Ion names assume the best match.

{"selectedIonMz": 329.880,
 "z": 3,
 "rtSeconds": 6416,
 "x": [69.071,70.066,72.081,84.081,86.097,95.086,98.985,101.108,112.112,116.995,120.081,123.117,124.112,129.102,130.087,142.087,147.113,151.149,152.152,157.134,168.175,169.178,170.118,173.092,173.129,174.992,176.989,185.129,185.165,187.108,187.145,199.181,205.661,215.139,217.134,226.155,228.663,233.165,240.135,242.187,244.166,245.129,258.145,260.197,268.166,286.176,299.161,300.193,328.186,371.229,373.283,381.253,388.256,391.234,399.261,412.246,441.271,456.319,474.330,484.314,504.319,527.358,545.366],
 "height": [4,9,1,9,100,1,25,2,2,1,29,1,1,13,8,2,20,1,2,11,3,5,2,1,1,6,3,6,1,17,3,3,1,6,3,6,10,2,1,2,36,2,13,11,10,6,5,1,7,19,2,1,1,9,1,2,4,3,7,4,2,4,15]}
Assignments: 147.113 = y1 +K, 244.166 = y2 +P, 391.234 = y3 +F, 504.319 = y4 +L, 258.145 = b2 +AK(cm), 371.229 = b3 +L, 484.314 = b4 +I, 129.102 = y1-H2O, 130.087 = y1-NH3, 226.155 = y2-H2O, 240.135 = b2-H2O, 456.319 = a4, 217.134 = internal FP-CO, 245.129 = internal FP, 300.193 = internal K(cm)L, 70.066 = imm P, 84.081 = imm K-NH3, 86.097 = imm L/I, 101.108 = imm K, 120.081 = imm F
Candidate peptides: {"AK(cm)LILFPK": "75%"}

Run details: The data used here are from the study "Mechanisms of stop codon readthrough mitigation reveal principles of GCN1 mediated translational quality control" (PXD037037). The study covers Caenorhabditis elegans and Homo sapiens. The protein sample was treated with trypsin for digestion. Which instrument and fragmentation? Q Exactive HF and HCD.